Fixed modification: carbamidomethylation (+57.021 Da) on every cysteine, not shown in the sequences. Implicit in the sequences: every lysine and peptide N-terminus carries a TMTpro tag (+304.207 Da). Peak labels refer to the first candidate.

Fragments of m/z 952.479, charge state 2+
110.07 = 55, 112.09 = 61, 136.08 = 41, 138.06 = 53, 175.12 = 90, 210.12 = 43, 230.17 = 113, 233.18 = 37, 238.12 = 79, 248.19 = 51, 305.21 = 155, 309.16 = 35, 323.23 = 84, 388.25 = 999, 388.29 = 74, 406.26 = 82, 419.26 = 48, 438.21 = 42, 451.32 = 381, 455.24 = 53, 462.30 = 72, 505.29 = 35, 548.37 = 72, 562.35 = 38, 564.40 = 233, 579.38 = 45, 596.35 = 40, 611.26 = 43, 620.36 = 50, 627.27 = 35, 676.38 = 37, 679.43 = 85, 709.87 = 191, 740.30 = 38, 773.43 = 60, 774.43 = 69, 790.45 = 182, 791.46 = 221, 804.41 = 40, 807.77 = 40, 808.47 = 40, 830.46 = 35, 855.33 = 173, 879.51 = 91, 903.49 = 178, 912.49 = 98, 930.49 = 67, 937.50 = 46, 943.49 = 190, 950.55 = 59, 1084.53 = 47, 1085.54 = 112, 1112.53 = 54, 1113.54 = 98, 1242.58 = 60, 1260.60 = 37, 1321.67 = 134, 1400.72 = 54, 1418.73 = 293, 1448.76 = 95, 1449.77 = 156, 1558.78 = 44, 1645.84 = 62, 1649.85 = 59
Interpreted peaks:
451.32	y1
564.40	y2
679.43	y3
808.47	y4
879.51	y5
950.55	y6
1321.67	y9
1418.73	y10
709.87	y10++
1400.72	y10-H2O
1242.58	b9-H3PO4
903.49	p-H3PO4++
309.16	internal-PPN
611.26	internal-PPNCAA
305.21	whole tag
First choice: T[+79.9663]PPNCAAEDIK
Certainty: almost certain
Bonds covered: 8 of 10
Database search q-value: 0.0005
Protein's organism: Homo sapiens
Neutral mass: 1902.943 Da

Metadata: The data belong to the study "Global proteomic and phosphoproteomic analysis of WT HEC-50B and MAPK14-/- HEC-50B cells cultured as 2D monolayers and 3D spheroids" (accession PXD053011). Sample source (organism): Homo sapiens. The digest was prepared with trypsin. Which instrument and fragmentation? Orbitrap Exploris 480 and HCD.